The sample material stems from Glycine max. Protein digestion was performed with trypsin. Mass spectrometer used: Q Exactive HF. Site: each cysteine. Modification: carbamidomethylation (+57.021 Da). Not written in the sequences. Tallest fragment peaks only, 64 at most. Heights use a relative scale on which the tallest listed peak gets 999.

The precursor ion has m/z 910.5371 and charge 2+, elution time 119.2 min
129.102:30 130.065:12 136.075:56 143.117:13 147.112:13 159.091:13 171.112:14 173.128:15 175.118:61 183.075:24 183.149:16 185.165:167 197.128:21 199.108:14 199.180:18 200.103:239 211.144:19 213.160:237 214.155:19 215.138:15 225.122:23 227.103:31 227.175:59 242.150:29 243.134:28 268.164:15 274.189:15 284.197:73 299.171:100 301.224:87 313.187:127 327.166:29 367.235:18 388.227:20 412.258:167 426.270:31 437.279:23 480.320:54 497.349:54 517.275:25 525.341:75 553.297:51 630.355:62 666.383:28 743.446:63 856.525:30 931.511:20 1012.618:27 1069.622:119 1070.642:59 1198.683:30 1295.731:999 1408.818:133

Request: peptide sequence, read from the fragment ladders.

Converting the precursor at m/z 910.5371 (2+) to neutral mass gives 1819.060 Da.

Starting from water plus a proton (19.018), the y series reads from the C-terminus:
y1 175.118: +156.100 = R
y2 274.189: +99.071 = V
y3 388.227: +114.038 = N
y4 517.275: +129.048 = E
y5 630.355: +113.080 = L/I
y6 743.446: +113.091 = L/I
y7 856.525: +113.079 = L/I
y ion 1012.618: +156.093 = maybe R, or G + V; order not shown
y ion 1069.622: +57.004 = G
y ion 1198.683: +129.061 = E
y ion 1295.731: +97.048 = P
y ion 1408.818: +113.087 = L/I
End of the y ladder to MH+: 411.25 = an unassigned stretch

From a start of one proton (1.007), the b ions read from the N-terminal end:
b2 213.160: +212.153 = maybe L/I + V; order not shown
b3 284.197: +71.037 = A
b4 412.258: +128.061 = Q
b5 525.341: +113.083 = L/I

The steps fix [212.153]AQLPEG[156.093]LLLENVR, where a mass stands for residues that they leave open. Any L could be I.

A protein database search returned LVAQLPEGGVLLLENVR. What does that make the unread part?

The gap of 212.153 is LV, calculated 212.152.
The gap of 156.093 is GV, calculated 156.090.
Calculated mass 1819.057 Da; observed 1819.060 Da.

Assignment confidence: 0.99
Interpreted peaks: [(175.118, "y1"), (274.189, "y2"), (388.227, "y3"), (517.275, "y4"), (630.355, "y5"), (743.446, "y6"), (856.525, "y7"), (1012.618, "y9"), (1069.622, "y10"), (1198.683, "y11"), (1295.731, "y12"), (1408.818, "y13"), (213.160, "b2"), (284.197, "b3"), (412.258, "b4"), (525.341, "b5"), (185.165, "a2"), (497.349, "a5"), (143.117, "int. VA-CO"), (171.112, "int. VA"), (183.149, "int. LP-CO"), (199.108, "int. PE-CO"), (199.180, "int. LL-CO"), (200.103, "int. AQ"), (211.144, "int. LP"), (214.155, "int. QL-CO"), (215.138, "int. LE-CO"), (225.122, "int. LE-H2O"), (227.103, "int. PE"), (227.175, "int. LL"), (242.150, "int. QL"), (243.134, "int. LE"), (299.171, "int. VAQ"), (313.187, "int. AQL"), (553.297, "int. PEGGVL")]